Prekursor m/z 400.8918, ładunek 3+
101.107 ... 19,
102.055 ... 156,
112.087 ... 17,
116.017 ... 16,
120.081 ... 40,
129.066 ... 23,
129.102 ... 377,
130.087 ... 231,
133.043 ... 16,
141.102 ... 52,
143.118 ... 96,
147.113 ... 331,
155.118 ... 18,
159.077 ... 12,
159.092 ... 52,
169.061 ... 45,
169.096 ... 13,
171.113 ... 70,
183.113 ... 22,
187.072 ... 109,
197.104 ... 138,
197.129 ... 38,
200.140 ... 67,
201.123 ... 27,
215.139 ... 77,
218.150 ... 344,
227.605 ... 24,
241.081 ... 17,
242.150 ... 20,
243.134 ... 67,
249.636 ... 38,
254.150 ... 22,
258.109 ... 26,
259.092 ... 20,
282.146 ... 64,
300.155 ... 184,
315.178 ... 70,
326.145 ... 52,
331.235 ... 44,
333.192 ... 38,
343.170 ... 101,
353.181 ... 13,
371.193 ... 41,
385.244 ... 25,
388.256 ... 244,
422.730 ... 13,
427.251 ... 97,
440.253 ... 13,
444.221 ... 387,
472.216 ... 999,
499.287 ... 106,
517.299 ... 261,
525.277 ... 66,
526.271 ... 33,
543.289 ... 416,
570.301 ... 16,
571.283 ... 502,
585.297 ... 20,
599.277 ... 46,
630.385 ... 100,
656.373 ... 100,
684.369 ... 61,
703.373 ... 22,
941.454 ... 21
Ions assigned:
147.11,y1 +K
218.15,y2 +A
331.24,y3 +L
388.26,y4 +G
517.30,y5 +E
630.39,y6 +L
343.17,b3 +GRE
472.22,b4 +E
571.28,b5 +V
684.37,b6 +L
129.10,y1-H2O
130.09,y1-NH3
200.14,y2-H2O
201.12,y2-NH3
499.29,y5-H2O
197.10,b2-NH3
326.15,b3-NH3
227.61,b4-H2O++
315.18,a3
444.22,a4
543.29,a5
656.37,a6
143.12,int(GL-CO)
159.08,int(EG-CO)
169.06,int(EG-H2O)
171.11,int(GL)
187.07,int(EG)
215.14,int(LE-CO)
241.08,int(EE-H2O)
242.15,int(GLA)
243.13,int(LE)
259.09,int(EE)
282.15,int(LEG-H2O)
300.16,int(LEG)
371.19,int(EGLA)
101.11,K immonium
102.06,E immonium
112.09,R-NH3 immonium
Rank 1: GREEVLEGLAK (near certain, 99%)
Calculated mass: 1199.6510 Da | Precursor mass error: +2.1 ppm | Backbone bonds with an ion: 8 of 10 | Observed mass: 1199.654 Da

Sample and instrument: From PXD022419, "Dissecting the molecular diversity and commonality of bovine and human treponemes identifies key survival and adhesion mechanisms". Proteins were cut into peptides with trypsin. Mass spectrometer used: Q Exactive.